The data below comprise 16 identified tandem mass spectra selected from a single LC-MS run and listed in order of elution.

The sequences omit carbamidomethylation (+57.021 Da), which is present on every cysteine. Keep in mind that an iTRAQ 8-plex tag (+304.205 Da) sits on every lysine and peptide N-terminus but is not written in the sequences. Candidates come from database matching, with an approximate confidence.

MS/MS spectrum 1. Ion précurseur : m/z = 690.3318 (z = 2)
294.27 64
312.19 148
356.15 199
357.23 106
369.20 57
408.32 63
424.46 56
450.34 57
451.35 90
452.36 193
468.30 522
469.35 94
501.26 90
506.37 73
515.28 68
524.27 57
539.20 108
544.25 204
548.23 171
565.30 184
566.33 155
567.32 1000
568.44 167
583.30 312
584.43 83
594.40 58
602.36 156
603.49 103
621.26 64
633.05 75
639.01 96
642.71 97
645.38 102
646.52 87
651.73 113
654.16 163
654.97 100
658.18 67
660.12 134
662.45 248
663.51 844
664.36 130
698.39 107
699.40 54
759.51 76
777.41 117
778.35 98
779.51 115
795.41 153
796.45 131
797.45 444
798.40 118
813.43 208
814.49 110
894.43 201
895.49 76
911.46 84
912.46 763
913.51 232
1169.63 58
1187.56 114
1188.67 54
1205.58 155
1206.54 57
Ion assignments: {"b2": 567.32, "b5": 912.46, "y3": 468.30, "b4": 797.45, "y4": 583.30, "b5 isotope": 913.51, "y6": 813.43, "b5-H2O": 894.43, "b1": 452.36, "y4-H2O": 565.30, "b2 isotope": 568.44, "b7": 1205.58, "y6-H2O": 795.41, "b4 isotope": 798.40, "b7-H2O": 1187.56, "y6 isotope": 814.49, "y5": 698.39, "y3 isotope": 469.35, "y3-NH3": 451.35, "y4 isotope": 584.43, "b5-H2O isotope": 895.49, "b7 isotope": 1206.54, "y3-H2O": 450.34, "a1": 424.46, "y5 isotope": 699.40}
Sequence: FDDDDHRR, probability 99%
Modifications: only the fixed ones; Matched intensity: 53%; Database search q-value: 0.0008; Precursor neutral mass: 1378.649 Da

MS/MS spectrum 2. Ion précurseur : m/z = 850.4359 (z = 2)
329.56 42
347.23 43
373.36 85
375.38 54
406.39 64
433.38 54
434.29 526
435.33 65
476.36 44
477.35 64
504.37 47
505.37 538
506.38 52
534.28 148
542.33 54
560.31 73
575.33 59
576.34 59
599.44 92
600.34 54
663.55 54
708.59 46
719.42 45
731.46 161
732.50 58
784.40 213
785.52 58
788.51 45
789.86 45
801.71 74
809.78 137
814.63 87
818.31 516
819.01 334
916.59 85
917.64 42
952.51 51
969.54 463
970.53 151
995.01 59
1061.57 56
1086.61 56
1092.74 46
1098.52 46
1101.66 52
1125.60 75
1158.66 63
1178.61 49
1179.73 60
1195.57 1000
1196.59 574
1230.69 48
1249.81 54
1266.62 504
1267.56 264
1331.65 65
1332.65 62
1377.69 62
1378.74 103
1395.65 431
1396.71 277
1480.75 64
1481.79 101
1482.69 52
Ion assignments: {"y12": 1195.57, "y12 isotope": 1196.59, "b2": 505.37, "b1": 434.29, "y13": 1266.62, "y10": 969.54, "y13 isotope": 1267.56, "y8": 784.40, "b4": 731.46, "y10 isotope": 970.53, "y6": 599.44, "b6": 916.59, "b1 isotope": 435.33, "a2": 477.35, "a1": 406.39, "b9": 1158.66, "b4 isotope": 732.50, "y8 isotope": 785.52, "y5": 542.33, "b8": 1101.66, "b2 isotope": 506.38, "y10-NH3": 952.51, "y12-NH3": 1178.61, "y11": 1098.52, "b5": 788.51, "b6 isotope": 917.64}
Sequence: EAPEGQGQGPQAAR, probability 99%
Modifications: only the fixed ones; Matched intensity: 59%; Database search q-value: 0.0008; Protein match: Protein phosphatase 1 regulatory subunit (Ppp1r12c, A0A0G2K4R1); Precursor neutral mass: 1698.857 Da

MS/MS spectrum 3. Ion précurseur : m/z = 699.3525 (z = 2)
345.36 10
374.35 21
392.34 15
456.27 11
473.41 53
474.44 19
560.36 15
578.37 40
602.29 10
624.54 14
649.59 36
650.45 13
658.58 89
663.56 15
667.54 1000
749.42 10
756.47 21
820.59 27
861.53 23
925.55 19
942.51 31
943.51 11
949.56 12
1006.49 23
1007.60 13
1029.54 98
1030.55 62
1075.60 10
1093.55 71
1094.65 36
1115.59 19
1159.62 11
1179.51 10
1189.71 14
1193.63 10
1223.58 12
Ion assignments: {"b8-NH3": 1093.55, "y4": 473.41, "b3": 578.37, "b4": 649.59, "b8-NH3 isotope": 1094.65, "y7": 820.59, "y9": 1006.49, "b6": 925.55, "y4 isotope": 474.44, "y9 isotope": 1007.60, "b4 isotope": 650.45, "y3": 345.36}
Sequence: SGEAM(ox)EQGLR, probability 90%
Modifications: oxidation on M5; Matched intensity: 19%; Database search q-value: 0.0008; Protein match: Uracil phosphoribosyltransferase homolog (Uprt, A0A8I6G3Q5); Precursor neutral mass: 1396.690 Da

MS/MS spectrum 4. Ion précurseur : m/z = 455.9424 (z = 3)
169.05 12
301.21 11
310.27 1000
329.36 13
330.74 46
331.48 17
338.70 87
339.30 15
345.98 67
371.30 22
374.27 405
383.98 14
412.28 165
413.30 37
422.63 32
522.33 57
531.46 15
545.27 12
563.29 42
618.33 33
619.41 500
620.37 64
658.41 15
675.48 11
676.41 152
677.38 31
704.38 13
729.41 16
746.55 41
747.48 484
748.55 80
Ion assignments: {"y3++": 310.27, "y3": 619.41, "b4": 747.48, "b4++": 374.27, "b3": 676.41, "b3++": 338.70, "b4 isotope": 748.55, "y4++": 345.98, "y3 isotope": 620.37, "y2": 522.33, "b2": 563.29, "b5++": 422.63, "b3 isotope": 677.38}
Sequence: EELAPAK, probability 95%
Modifications: only the fixed ones; Matched intensity: 86%; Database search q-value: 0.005; Protein match: Apoptotic chromatin condensation inducer in the nucleus (Acin1, E9PST5); Precursor neutral mass: 1364.805 Da

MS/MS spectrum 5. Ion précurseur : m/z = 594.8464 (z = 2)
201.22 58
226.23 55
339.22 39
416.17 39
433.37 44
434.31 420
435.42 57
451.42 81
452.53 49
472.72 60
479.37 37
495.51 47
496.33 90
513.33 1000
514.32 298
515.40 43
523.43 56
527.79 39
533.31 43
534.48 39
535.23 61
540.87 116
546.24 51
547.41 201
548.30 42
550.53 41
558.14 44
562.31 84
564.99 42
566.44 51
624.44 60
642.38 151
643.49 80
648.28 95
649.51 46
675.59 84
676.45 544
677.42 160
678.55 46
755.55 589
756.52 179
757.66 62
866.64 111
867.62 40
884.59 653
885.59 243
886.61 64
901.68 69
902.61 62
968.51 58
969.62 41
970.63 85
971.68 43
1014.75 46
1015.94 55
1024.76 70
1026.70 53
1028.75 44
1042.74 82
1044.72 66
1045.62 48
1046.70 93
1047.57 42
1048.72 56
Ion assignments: {"y4": 513.33, "b5-NH3": 884.59, "y6": 755.55, "b3": 676.45, "b1": 434.31, "y4 isotope": 514.32, "b5-NH3 isotope": 885.59, "b2": 547.41, "y6 isotope": 756.52, "b3 isotope": 677.42, "y5": 642.38, "y4-NH3": 496.33, "y5 isotope": 643.49, "b5": 901.68, "y5-H2O": 624.44, "b1 isotope": 435.42, "b6": 1014.75, "b2 isotope": 548.30}
Sequence: ELEPQLR, probability 98%
Modifications: only the fixed ones; Matched intensity: 65%; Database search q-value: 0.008; Precursor neutral mass: 1187.678 Da

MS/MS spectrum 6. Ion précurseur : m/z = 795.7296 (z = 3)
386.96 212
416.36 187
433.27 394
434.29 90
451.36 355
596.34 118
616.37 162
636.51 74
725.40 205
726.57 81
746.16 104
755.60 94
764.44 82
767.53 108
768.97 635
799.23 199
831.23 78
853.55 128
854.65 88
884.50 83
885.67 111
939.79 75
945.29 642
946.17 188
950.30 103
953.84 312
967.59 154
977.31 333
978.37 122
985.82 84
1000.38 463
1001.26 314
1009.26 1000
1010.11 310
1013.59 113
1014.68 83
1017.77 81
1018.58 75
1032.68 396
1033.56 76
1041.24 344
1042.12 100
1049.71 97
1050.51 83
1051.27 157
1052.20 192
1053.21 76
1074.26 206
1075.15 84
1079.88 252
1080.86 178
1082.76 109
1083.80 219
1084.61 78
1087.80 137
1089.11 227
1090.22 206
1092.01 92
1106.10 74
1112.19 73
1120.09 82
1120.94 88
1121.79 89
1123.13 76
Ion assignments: {"b1": 433.27, "y7++": 451.36, "y15++": 977.31, "y6++": 386.96, "b3": 725.40, "y3": 416.36, "y5": 616.37, "b5": 967.59, "b4": 853.55, "b2": 596.34, "b11++": 885.67, "b14++": 1049.71, "b1 isotope": 434.29, "b4 isotope": 854.65, "b13++": 985.82, "y7-NH3": 884.50, "b3 isotope": 726.57, "y13++": 831.23, "y10++": 636.51, "b15++": 1106.10}
Sequence: QYEQNM(ox)QLEERAEQIR, probability 99%
Modifications: oxidation on M6; Matched intensity: 26%; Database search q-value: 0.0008; Precursor neutral mass: 2384.167 Da

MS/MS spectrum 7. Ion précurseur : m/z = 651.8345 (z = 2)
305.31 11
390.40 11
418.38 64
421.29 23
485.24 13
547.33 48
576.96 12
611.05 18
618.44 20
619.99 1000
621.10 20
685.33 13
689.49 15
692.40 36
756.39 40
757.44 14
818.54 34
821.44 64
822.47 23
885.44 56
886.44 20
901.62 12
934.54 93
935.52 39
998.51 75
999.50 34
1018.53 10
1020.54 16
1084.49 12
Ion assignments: {"b1": 418.38, "y7": 885.44, "b2": 547.33, "y6": 756.39, "b5": 818.54, "y7 isotope": 886.44, "b3": 618.44, "b4": 689.49, "y6 isotope": 757.44, "y3": 485.24, "a1": 390.40}
Sequence: LEAAEM(ox)YR, probability 90%
Modifications: oxidation on M6; Matched intensity: 18%; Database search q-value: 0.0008; Protein match: Uridine 5'-monophosphate synthase (Umps, A0ABK0M2N2); Precursor neutral mass: 1301.654 Da

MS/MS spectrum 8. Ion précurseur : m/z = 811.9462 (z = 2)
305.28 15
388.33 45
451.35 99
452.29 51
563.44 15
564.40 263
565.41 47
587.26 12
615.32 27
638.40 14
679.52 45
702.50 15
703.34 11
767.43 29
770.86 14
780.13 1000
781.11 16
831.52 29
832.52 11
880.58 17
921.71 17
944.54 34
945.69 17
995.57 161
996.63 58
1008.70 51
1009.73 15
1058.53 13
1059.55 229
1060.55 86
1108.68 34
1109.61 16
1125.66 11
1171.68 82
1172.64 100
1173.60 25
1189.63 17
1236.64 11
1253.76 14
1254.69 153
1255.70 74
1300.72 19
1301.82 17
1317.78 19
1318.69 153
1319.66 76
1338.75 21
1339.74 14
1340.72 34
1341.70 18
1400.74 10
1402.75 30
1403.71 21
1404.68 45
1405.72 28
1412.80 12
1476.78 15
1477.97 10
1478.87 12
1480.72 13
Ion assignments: {"y2": 564.40, "b6": 1059.55, "b7": 1172.64, "y1": 451.35, "b6 isotope": 1060.55, "y7": 1171.68, "y6": 1008.70, "y2 isotope": 565.41, "y3": 679.52, "b5": 944.54, "b4": 831.52, "b2": 615.32, "b7 isotope": 1173.60, "b5 isotope": 945.69, "y6 isotope": 1009.73, "b4 isotope": 832.52}
Sequence: M(ox)YSEIDIK, probability 99%
Modifications: oxidation on M1; Matched intensity: 33%; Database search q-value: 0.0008; Protein match: 116 kDa U5 small nuclear ribonucleoprotein component (Eftud2, F1LM66); Precursor neutral mass: 1621.878 Da

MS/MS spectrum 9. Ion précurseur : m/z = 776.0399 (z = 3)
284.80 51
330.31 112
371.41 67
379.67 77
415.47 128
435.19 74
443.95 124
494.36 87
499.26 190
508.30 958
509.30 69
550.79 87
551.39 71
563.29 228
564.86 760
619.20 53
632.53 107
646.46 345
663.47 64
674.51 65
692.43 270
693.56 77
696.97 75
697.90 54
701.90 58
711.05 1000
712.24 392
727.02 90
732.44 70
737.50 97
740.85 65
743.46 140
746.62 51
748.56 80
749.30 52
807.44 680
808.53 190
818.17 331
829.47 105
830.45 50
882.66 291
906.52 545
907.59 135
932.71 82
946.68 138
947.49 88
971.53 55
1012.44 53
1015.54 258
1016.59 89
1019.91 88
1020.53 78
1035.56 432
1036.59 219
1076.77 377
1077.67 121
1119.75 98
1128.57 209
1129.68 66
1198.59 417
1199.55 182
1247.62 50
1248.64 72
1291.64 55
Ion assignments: {"b10++": 711.05, "b7++": 508.30, "b8++": 564.86, "y6": 807.44, "y7": 906.52, "y8": 1035.56, "y9": 1198.59, "b16++": 1076.77, "b9++": 646.46, "b12++": 818.17, "b13++": 882.66, "y5": 692.43, "b7": 1015.54, "y4": 563.29, "y8 isotope": 1036.59, "b8": 1128.57, "y6 isotope": 808.53, "b2": 499.26, "y9 isotope": 1199.55, "b14++": 946.68, "y7 isotope": 907.59, "b5++": 415.47, "b6++": 443.95, "b3++": 330.31, "b5": 829.47, "b7 isotope": 1016.59, "b15++": 1019.91, "b4++": 379.67, "y5 isotope": 693.56, "y3": 435.19, "b8 isotope": 1129.68, "b10-H2O++": 701.90, "b9": 1291.64, "y12++": 749.30, "b5 isotope": 830.45}
Sequence: GHCVAGEIYEVDEQM(ox)LR, probability 99%
Modifications: oxidation on M15; Matched intensity: 79%; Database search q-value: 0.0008; Protein match: Gamma-glutamylaminecyclotransferase (Ggact, Q4KM86); Precursor neutral mass: 2325.098 Da

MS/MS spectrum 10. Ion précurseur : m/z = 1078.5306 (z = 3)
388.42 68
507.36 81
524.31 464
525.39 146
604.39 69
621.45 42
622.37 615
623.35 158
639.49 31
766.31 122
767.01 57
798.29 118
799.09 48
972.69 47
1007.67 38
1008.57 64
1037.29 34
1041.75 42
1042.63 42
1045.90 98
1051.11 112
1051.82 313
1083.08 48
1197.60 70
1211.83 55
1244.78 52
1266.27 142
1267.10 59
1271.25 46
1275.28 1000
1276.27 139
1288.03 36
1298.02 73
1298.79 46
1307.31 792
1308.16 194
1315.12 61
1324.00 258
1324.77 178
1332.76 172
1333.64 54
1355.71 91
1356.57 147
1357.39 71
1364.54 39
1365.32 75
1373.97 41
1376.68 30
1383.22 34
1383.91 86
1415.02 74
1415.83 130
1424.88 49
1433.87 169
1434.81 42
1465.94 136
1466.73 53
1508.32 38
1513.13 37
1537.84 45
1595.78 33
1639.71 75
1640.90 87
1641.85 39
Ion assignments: {"y11": 1275.28, "b3": 622.37, "y4": 524.31, "b3 isotope": 623.35, "y4 isotope": 525.39, "y11 isotope": 1276.27, "y13++": 798.29, "b23++": 1355.71, "b14 isotope": 1640.90, "b2": 507.36, "b14": 1639.71, "b3-H2O": 604.39, "y5-H2O": 621.45, "y5": 639.49}
Sequence: TTDGVYEGVAIGGDRYPGSTFM(ox)DHVLR, probability 90%
Modifications: oxidation on M22; Matched intensity: 39%; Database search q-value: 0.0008; Protein match: ATP-citrate synthase (Acly, P16638); Precursor neutral mass: 3232.570 Da

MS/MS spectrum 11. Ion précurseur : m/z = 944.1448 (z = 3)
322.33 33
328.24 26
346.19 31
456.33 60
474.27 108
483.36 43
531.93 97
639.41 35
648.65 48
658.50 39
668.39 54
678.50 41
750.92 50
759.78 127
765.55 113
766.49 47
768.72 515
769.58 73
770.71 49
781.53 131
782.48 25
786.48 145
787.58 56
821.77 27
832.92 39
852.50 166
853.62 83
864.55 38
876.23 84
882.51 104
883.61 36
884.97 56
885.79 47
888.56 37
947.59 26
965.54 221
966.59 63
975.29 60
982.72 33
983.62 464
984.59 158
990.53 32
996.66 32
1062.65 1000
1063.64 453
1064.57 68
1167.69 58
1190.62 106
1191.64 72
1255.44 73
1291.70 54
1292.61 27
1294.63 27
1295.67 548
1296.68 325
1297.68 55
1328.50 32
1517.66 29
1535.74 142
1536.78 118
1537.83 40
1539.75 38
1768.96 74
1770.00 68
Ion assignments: {"y9": 1062.65, "b10": 1295.67, "y13++": 768.72, "b6": 983.62, "y9 isotope": 1063.64, "b10 isotope": 1296.68, "y8": 965.54, "y7": 852.50, "b6 isotope": 984.59, "y13": 1535.74, "b4": 781.53, "y13-H2O++ or y13-NH3++": 759.78, "y13 isotope": 1536.78, "y6": 765.55, "b5": 882.51, "y9++": 531.93, "y16++ or b14-H2O++": 876.23, "y7 isotope": 853.62, "b14": 1768.96, "b21++": 1255.44, "b14 isotope": 1770.00, "y8 isotope": 966.59, "y18++": 975.29, "b8": 1167.69, "b14++": 884.97, "b3": 668.39, "y11": 1291.70, "y6 isotope": 766.49, "y8++": 483.36, "y5": 678.50, "b12": 1539.75, "b5-H2O": 864.55, "b5 isotope": 883.61, "y2": 322.33, "y11 isotope": 1292.61, "y8-H2O": 947.59, "b4 isotope": 782.48}
Sequence: M(ox)SEITTPSGAPFTQPLSSNEIFR, probability 99%
Modifications: oxidation on M1; Matched intensity: 81%; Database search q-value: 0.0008; Protein match: DNA-directed RNA polymerase III subunit RPC3 (Polr3c, Q5XIL3); Precursor neutral mass: 2829.413 Da

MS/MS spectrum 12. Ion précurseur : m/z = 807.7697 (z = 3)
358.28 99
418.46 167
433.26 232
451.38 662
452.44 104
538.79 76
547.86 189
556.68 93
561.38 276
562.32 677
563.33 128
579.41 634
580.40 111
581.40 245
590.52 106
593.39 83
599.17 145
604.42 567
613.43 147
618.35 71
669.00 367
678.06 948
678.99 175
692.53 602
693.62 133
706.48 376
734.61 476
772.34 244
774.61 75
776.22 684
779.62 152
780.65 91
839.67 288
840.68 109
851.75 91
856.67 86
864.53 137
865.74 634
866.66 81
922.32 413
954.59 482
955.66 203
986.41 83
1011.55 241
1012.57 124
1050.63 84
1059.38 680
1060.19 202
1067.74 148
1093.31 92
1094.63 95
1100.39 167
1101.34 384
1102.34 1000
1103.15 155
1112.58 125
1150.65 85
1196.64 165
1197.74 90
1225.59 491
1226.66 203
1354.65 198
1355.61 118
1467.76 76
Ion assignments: {"b9++": 678.06, "y1": 451.38, "y2": 579.41, "b12++": 865.74, "y3": 692.53, "b8-H2O++": 604.42, "b8": 1225.59, "y5": 954.59, "b10++": 734.61, "b13++": 922.32, "b3": 706.48, "b9-H2O++": 669.00, "y4": 839.67, "y2-H2O": 561.38, "b6": 1011.55, "b1": 433.26, "b8 isotope": 1226.66, "y5 isotope": 955.66, "b9": 1354.65, "b7-H2O++": 547.86, "y7": 1196.64, "y10++": 779.62, "y6": 1067.74, "b8++": 613.43, "y7++": 599.17, "b5": 864.53, "y3 isotope": 693.62, "b7": 1112.58, "b6 isotope": 1012.57, "b9 isotope": 1355.61, "y2 isotope": 580.40, "y4 isotope": 840.68, "y1 isotope": 452.44, "b7-H2O": 1094.63, "y7 isotope": 1197.74, "b12-H2O++": 856.67, "y6-NH3": 1050.63, "b2": 593.39, "b10": 1467.76}
Sequence: QCIGTM(ox)TIEIDFLQK, probability 99%
Modifications: oxidation on M6; Matched intensity: 64%; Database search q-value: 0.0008; Precursor neutral mass: 2420.287 Da

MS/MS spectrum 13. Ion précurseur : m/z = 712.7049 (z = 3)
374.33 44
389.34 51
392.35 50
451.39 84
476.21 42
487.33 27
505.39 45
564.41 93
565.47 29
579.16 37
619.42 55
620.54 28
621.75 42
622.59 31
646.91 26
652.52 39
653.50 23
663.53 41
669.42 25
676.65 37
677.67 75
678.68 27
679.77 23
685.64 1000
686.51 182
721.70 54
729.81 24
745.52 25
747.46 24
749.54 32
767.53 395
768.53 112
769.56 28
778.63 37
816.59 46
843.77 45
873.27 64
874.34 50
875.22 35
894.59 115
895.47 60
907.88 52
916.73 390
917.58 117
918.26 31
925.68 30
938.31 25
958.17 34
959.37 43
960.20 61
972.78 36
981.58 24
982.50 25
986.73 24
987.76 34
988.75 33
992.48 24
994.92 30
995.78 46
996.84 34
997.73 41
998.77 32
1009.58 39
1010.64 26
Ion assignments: {"y11++": 685.64, "b4": 767.53, "y7": 894.59, "b4 isotope": 768.53, "b7++": 564.41, "y11-H2O+++": 451.39, "y7 isotope": 895.47, "y5": 619.42, "y3": 389.34, "b1": 392.35, "y8": 1009.58, "b3": 652.52, "b4-H2O": 749.54, "y5 isotope": 620.54, "y8 isotope": 1010.64, "b14++": 981.58, "y6": 747.46}
Sequence: SIFDGFRDFQTETIR, probability 99%
Modifications: only the fixed ones; Matched intensity: 49%; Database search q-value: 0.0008; Precursor neutral mass: 2135.093 Da

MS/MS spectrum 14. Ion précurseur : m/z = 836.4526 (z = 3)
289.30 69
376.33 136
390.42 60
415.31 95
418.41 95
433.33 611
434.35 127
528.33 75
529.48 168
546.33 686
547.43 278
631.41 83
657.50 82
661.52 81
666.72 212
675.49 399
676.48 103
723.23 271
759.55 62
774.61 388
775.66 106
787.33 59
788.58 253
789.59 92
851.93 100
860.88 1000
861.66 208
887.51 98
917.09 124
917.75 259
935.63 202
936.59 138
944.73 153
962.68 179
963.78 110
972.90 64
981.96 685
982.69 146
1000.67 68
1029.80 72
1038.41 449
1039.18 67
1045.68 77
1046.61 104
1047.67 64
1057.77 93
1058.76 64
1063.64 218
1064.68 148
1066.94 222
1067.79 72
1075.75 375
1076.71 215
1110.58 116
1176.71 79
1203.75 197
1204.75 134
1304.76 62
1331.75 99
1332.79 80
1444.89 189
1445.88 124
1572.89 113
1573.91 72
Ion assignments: {"b12++": 860.88, "y5": 546.33, "b14++": 981.96, "y4": 433.33, "b15++": 1038.41, "y6": 675.49, "b4": 774.61, "b7": 1075.75, "b10++": 723.23, "y7": 788.58, "b16++": 1066.94, "y9": 1063.64, "b7 isotope": 1076.71, "b9++": 666.72, "y8": 935.63, "b8": 1203.75, "b10": 1444.89, "b6": 962.68, "b2-H2O or y5-NH3": 529.48, "b6-H2O": 944.73, "y9 isotope": 1064.68, "y8 isotope": 936.59, "y3": 376.33, "b8 isotope": 1204.75, "y4 isotope": 434.35, "b13++": 917.09, "b10 isotope": 1445.88, "b17++": 1110.58, "b11": 1572.89, "b6 isotope": 963.78, "b4 isotope": 775.66, "y9-NH3": 1046.61, "y6 isotope": 676.48, "b9": 1331.75, "b1": 418.41, "y4-H2O": 415.31, "b7-H2O or b16-H2O++": 1057.77, "y7 isotope": 789.59, "b9-H2O++ or y6-H2O": 657.50, "b3": 661.52, "b9 isotope": 1332.79, "y10": 1176.71, "y5-H2O": 528.33, "b11 isotope": 1573.91, "y2": 289.30, "y9-NH3 isotope": 1047.67, "y11": 1304.76, "a1": 390.42, "b11++": 787.33}
Sequence: IENISTLQQLQM(ox)LELGSNR, probability 99%
Modifications: oxidation on M12; Matched intensity: 85%; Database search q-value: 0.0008; Precursor neutral mass: 2506.336 Da

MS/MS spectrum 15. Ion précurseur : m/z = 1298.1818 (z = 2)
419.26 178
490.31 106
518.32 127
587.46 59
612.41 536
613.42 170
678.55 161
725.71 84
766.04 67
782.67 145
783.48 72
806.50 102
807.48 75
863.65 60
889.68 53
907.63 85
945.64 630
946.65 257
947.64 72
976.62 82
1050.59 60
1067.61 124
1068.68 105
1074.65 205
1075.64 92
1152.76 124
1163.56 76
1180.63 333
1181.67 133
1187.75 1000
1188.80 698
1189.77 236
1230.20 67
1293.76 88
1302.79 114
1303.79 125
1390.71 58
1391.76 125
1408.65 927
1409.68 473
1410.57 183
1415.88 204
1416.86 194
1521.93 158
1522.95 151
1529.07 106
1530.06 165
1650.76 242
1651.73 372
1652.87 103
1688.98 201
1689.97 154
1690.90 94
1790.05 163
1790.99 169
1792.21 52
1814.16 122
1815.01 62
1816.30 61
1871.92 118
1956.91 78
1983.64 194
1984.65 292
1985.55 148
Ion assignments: {"y10": 1187.75, "b9": 1408.65, "y10 isotope": 1188.80, "y8": 945.64, "y5": 612.41, "b9 isotope": 1409.68, "b7": 1180.63, "y8 isotope": 946.65, "b11": 1650.76, "y9": 1074.65, "y12": 1415.88, "y14": 1688.98, "y12 isotope": 1416.86, "b1": 419.26, "y5 isotope": 613.42, "y15 isotope": 1790.99, "y15": 1790.05, "b3": 678.55, "b10": 1521.93, "y14 isotope": 1689.97, "b10 isotope": 1522.95, "y7": 782.67, "b7 isotope": 1181.67, "b2": 518.32, "b9-NH3": 1391.76, "b6": 1067.61, "y11": 1302.79, "y13": 1529.07, "a2": 490.31, "b6 isotope": 1068.68, "b4": 806.50, "y9 isotope": 1075.64, "b8": 1293.76, "b5": 907.63, "y6": 725.71, "b7-NH3": 1163.56, "y7 isotope": 783.48, "b6-NH3": 1050.59, "b9-H2O": 1390.71, "b5-H2O": 889.68}
Sequence: NVCQTCLLDLEYGLPIQVR, probability 99%
Modifications: only the fixed ones; Matched intensity: 75%; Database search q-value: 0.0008; Protein match: Pre-mRNA-splicing factor RBM22 (Rbm22, Q4V7D7); Precursor neutral mass: 2594.349 Da

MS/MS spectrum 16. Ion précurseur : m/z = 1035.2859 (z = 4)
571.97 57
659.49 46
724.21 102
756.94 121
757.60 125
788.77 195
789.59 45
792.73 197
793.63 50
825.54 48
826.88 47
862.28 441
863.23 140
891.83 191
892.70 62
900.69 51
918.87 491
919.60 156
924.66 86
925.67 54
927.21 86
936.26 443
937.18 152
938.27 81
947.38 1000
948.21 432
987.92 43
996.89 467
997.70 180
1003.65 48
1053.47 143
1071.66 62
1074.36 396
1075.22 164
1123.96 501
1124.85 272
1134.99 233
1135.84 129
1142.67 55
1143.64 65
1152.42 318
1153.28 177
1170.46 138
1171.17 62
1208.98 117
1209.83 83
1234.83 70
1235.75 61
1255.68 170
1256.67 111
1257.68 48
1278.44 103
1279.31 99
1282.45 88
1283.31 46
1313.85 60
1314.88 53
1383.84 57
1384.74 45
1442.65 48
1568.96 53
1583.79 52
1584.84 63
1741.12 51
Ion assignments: {"y14++": 947.38, "b18++": 1123.96, "y13++": 918.87, "y15++": 996.89, "b15++": 936.26, "y12++": 862.28, "b17++": 1074.36, "b19++": 1152.42, "y17++": 1134.99, "y11++": 788.77, "b9": 1255.68, "b7-H2O or y16++": 1053.47, "y18++": 1170.46, "y17+++ or b11++": 756.94, "b20++": 1208.98, "b9 isotope": 1256.67, "y20++": 1278.44, "y10++": 724.21, "b21++": 1282.45, "b6": 924.66, "y19++": 1234.83, "b12 isotope": 1584.84, "b7": 1071.66, "b10": 1383.84, "b8": 1142.67, "b6 isotope": 925.67, "b12": 1583.79, "y6": 1003.65, "y3": 659.49, "b10 isotope": 1384.74}
Sequence: FQSSAVM(ox)ALQEASEAYLVGLFEDTNLCAIHAK, probability 90%
Modifications: oxidation on M7; Matched intensity: 63%; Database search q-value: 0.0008; Protein match: Histone H3 (H3c13, A6KLN8); Precursor neutral mass: 4137.114 Da

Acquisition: The sample originates from Rattus rattus. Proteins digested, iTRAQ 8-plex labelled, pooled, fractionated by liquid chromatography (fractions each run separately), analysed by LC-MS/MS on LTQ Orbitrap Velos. Conditions of this sample: material: INS-1E insulinoma cells; strain: INS-1E. Cleaved with trypsin. Note that the data were acquired on LTQ Orbitrap Velos with CID fragmentation. Fragment masses are of low resolution, good to about 0.5 m/z.